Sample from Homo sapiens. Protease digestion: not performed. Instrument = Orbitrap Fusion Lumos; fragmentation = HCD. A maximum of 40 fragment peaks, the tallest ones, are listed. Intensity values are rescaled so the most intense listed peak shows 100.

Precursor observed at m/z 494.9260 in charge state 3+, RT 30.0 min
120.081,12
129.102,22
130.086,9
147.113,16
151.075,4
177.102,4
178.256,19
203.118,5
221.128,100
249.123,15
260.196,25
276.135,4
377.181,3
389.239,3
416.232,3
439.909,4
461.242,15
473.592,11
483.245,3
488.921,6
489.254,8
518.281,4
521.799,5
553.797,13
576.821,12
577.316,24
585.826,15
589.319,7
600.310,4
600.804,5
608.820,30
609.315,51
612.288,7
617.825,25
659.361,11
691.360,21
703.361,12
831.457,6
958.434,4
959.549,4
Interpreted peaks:
147.11	y1
260.20	y2
389.24	y3
518.28	y4
589.32	y5
703.36	y6
831.46	y7
416.23	y7(2+)
959.55	y8
553.80	y9(2+)
617.83	y10(2+)
691.36	y11(2+)
461.24	y11(3+)
249.12	b2
377.18	b3
483.25	b8(2+)
612.29	b10(2+)
129.10	y1-18
130.09	y1-17
521.80	y9-64(2+)
585.83	y10-64(2+)
608.82	y10-18(2+)
609.32	y10-17(2+)
659.36	y11-64(2+)
221.13	a2
473.59	prec-64(3+)
488.92	prec-18(3+)
489.25	prec-17(3+)
276.14	int. FQ
120.08	imm(F)
Proposed peptides:
1) TFQM[+15.9949]KKNAEELK (prob. 99%)
Precursor mass error: +0.9 ppm
Bonds covered: 11 of 11
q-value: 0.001
Source protein: Apolipoprotein A-IV (APOA4, P06727)
Protein's organism: Homo sapiens
Residues whose order the peaks leave open: none